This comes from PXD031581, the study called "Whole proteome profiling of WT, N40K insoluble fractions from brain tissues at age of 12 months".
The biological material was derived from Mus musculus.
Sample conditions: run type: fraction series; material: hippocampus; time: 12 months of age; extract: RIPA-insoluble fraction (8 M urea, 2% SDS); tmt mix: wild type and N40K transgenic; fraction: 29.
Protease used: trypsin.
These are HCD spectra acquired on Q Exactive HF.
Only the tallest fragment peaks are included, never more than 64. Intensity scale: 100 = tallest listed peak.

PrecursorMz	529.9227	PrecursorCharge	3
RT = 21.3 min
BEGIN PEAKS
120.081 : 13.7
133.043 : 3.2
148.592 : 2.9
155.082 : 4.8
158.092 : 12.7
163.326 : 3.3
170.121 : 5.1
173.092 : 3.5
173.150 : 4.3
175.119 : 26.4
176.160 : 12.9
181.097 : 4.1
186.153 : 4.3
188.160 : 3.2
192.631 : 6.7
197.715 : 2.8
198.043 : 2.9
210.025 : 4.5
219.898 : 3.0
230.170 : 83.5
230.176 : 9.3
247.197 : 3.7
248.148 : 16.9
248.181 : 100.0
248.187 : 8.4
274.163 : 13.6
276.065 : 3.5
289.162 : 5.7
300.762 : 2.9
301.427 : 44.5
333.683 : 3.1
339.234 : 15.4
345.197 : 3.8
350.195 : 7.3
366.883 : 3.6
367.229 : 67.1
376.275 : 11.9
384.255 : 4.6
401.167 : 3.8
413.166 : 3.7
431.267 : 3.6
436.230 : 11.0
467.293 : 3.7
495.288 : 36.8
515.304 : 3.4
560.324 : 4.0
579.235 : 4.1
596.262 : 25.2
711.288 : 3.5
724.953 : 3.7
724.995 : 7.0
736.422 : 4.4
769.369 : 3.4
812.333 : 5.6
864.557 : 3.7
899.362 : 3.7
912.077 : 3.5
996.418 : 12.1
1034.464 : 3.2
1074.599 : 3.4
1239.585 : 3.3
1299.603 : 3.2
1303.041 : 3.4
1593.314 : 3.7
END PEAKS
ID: [TMT6plex]-HQPPSTN[Deamidated]C[Carbamidomethyl]FGGR (secure, 99%)
Modified residues: a TMT 6/10/11-plex tag on the N-terminus, deamidation on N7 and carbamidomethylation on C8; Mass error: +0.0 ppm; Cleavages seen: 10 of 11; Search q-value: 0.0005; Source protein: NEDD4-like E3 ubiquitin-protein ligase WWP2 (Wwp2, Q9DBH0); Residues: 179-190; Taxon: Mus musculus; Neutral mass: 1586.746 Da; Order not shown by the fragments: none
Ion assignments: 175.119 = y(1) | 289.162 = y(3) | 436.230 = y(4) | 596.262 = y(5) | 711.288 = y(6) | 812.333 = y(7) | 899.362 = y(8) | 996.418 = y(9) | 367.229 = b(1) | 495.288 = b(2) | 248.148 = b(2)^2 | 345.197 = b(4)^2 | 1299.603 = b(9) | 158.092 = y(1)-NH3 | 579.235 = y(5)-NH3 | 339.234 = a(1) | 467.293 = a(2) | 401.167 = PSTN[Deamidated] internal | 120.081 = F immonium | 133.043 = C(cam) immonium | 230.170 = intact tag